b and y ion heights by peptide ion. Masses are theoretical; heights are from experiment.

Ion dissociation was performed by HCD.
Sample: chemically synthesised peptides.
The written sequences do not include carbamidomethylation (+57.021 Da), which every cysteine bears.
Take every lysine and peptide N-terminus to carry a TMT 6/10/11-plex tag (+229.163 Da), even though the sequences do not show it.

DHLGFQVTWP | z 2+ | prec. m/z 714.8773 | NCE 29
116.071	11	y1
302.150	22	y2
345.197	6	b1
400.219	8	b5(2+)
464.248	100	b6(2+)
482.256	6	b2
513.782	92	b7(2+)
564.306	75	b8(2+)
595.340	8	b3
652.362	6	b4
657.346	17	b9(2+)
799.430	19	b5
927.489	19	b6
1026.557	22	b7
1084.557	6	y9
1127.605	22	b8

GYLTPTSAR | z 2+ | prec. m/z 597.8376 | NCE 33
175.119	86	y1
450.255	11	b2
531.289	22	y5
563.339	36	b3
632.336	11	y6
664.387	100	b4
745.420	12	y7
862.487	31	b6
908.484	10	y8
949.519	22	b7

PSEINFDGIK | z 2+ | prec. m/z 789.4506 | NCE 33
376.276	46	y1
414.255	9	b2
489.360	6	y2
543.298	39	b3
546.381	100	y3
656.382	19	b4
661.408	11	y4
770.425	14	b5
808.477	10	y5
917.493	6	b6
922.520	14	y6
1032.520	45	b7
1035.604	8	y7
1089.541	7	b8
1164.646	3	y8
1202.625	7	b9
1251.678	3	y9